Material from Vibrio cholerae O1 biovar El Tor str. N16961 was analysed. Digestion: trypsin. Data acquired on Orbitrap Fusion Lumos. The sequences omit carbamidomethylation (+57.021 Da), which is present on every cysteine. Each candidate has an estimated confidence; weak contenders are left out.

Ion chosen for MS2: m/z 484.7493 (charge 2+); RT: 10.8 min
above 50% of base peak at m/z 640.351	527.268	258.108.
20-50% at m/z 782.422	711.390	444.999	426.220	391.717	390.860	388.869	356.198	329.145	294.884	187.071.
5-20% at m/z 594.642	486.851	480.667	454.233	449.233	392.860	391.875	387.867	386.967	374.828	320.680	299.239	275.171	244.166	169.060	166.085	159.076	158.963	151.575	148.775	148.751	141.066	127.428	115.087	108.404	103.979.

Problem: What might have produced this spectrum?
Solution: ADAALTHNR - 99%

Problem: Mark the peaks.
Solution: 159.076 [a(2)]; 169.060 [b(2)-H2O]; 187.071 [b(2)]; 258.108 [b(3)]; 320.680 [y(5)^2+]; 329.145 [b(4)]; 356.198 [y(6)^2+]; 391.717 [y(7)^2+]; 426.220 [y(3)]; 449.233 [y(8)^2+]; 527.268 [y(4)]; 640.351 [y(5)]; 711.390 [y(6)]; 782.422 [y(7)]

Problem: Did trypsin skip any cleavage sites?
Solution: No missed sites.

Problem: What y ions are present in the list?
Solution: y3, y4, y5, y6, y7 and y8.